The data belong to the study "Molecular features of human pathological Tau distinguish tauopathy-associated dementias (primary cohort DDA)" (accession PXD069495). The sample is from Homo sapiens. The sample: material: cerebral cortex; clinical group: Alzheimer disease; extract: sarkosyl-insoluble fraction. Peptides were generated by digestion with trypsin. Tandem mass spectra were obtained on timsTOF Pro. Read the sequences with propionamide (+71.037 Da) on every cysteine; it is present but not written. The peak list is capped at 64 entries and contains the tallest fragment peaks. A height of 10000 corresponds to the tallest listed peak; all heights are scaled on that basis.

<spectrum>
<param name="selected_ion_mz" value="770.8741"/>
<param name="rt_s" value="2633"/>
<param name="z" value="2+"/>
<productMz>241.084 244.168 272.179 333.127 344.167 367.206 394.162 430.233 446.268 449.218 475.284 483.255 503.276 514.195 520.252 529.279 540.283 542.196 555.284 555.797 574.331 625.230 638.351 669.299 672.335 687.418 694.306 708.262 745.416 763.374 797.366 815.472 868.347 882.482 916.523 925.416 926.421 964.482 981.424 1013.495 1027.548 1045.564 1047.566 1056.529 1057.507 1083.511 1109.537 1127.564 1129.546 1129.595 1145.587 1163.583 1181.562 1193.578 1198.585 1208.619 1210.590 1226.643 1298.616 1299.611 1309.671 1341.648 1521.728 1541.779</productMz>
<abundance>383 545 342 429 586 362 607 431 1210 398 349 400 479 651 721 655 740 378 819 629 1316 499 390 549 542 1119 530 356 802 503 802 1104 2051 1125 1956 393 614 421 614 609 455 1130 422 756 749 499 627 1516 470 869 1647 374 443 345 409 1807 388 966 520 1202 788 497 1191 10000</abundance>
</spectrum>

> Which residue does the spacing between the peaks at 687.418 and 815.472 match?
The gap equals 128.054 and corresponds to glutamine (Q), which has a residue mass of 128.059.

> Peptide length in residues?
Peptide length = 13 residues.

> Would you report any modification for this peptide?
No, nothing to report.

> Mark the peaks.
446.27 (y4), 574.33 (y5), 687.42 (y6), 815.47 (y7), 916.52 (y8), 1045.56 (y9), 1208.62 (y10), 1309.67 (y11), 333.13 (b3), 625.23 (b5), 1027.55 (y9-18), 708.26 (b6-18), 394.16 (internal TYE)

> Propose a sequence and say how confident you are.
GCTYETQLQLSAR (confident, 99%)

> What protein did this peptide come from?
SH2 domain-containing protein 5 (SH2D5, Q6ZV89), residues 252 to 264.

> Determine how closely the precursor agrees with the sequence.
Theoretical m/z 770.8748; mass error -1.0 ppm.